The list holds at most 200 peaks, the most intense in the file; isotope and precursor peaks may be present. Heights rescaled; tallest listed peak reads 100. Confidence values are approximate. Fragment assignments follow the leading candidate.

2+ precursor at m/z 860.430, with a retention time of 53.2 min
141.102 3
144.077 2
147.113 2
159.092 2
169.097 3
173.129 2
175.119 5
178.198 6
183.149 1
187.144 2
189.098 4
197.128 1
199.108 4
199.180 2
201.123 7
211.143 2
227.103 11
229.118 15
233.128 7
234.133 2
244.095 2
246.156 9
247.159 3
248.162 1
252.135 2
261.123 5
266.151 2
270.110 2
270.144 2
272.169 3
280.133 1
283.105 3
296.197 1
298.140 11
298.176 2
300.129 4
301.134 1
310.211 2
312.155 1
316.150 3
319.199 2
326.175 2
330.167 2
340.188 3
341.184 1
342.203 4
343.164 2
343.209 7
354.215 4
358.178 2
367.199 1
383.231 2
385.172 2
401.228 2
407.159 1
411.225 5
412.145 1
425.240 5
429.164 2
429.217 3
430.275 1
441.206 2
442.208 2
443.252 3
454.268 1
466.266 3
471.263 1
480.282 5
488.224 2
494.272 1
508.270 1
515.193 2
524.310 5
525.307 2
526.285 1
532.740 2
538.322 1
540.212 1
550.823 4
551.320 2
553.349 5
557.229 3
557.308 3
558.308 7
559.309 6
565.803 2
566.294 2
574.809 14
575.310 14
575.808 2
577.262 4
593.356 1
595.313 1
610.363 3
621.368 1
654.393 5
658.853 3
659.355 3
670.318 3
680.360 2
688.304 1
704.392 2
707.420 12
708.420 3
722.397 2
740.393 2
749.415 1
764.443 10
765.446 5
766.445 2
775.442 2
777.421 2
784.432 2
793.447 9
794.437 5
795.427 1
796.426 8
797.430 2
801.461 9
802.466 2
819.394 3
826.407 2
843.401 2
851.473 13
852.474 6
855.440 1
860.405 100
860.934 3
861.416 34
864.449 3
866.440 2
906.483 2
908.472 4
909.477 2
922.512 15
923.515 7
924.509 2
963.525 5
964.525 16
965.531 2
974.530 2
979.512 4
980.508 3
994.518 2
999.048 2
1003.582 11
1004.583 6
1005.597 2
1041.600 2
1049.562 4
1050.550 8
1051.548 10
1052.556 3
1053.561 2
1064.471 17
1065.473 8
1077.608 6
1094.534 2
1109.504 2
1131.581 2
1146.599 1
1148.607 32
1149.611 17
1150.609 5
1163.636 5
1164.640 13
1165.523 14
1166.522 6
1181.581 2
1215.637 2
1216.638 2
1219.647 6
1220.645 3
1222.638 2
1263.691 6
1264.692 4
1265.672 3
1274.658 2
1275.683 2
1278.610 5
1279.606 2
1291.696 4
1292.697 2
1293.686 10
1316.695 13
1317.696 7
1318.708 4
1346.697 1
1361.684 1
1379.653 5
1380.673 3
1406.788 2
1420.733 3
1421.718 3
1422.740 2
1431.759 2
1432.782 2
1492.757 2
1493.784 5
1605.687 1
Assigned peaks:
  147.113 y1
  319.199 y3
  466.266 y4
  595.313 y5
  908.472 y8
  979.512 y9
  1050.550 y10
  1163.636 y11
  1291.696 y12
  1420.733 y13
  300.129 b2
  557.229 b4
  670.318 b5
  201.123 y2-NH3
  1146.599 y11-NH3
  1274.658 y12-NH3
  283.105 b2-NH3
  412.145 b3-NH3
  540.212 b4-NH3
  144.077 a1
  301.134 b2+i
  909.477 y8+i
  980.508 y9+i
  1051.548 y10+i
  1052.556 y10+2i
  1053.561 y10+3i
  1292.697 y12+i
Rank 1: [Carbamidomethyl]-NQEQLAAELAEFTAK [low]
Measured neutral mass: 1718.845 Da

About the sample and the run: Taxonomy: Homo sapiens. Experimental condition: strain: HEK-293T; material: cells; genotype: Flag empty vector; treatment: anti-Flag immunoprecipitation; time: 48 h after transfection; extract: Flag M2-agarose pull-down, SDS-PAGE. Protease used: trypsin. Fragmentation: HCD; instrument: Orbitrap Fusion Lumos.